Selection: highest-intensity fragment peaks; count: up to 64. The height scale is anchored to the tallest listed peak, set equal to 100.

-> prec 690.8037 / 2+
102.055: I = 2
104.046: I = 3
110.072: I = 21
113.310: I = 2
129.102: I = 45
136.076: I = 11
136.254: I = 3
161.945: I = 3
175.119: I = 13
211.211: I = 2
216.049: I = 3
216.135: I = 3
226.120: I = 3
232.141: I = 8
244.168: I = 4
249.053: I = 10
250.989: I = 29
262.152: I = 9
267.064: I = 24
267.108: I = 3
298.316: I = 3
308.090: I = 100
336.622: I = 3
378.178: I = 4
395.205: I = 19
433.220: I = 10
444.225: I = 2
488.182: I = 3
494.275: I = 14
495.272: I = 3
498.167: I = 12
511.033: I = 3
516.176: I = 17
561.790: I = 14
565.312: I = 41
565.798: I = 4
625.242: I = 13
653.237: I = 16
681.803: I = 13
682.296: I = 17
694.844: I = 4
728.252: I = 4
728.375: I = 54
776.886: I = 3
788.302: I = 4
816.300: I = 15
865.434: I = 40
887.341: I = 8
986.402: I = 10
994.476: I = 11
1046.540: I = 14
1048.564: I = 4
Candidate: C[Pyro-carbamidomethyl]DKEHYAVYGR
Probability correct: 0.75
Runners-up: none of these 0.25
Precursor neutral mass: 1379.593 Da
Peaks accounted for: E immonium 102.055, H immonium 110.072, Y immonium 136.076, y1 175.119, y2 232.141, int(EH) 267.108, y3-NH3 378.178, y3 395.205, y7^2+ 433.220, a4 488.182, y4 494.275, b4-H2O 498.167, b4 516.176, y9^2+ 561.790, y5 565.312, a5 625.242, b5 653.237, parent-H2O^2+ 681.803, parent-NH3^2+ 682.296, y6 728.375, a6 788.302, b6 816.300, y7 865.434, b7 887.341, b8 986.402, y8 994.476

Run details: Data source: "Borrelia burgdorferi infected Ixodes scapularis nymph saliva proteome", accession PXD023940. Experimental condition: organism: Ixodes scapularis; material: saliva. The enzyme used for digestion was trypsin. Acquisition was done on Q Exactive.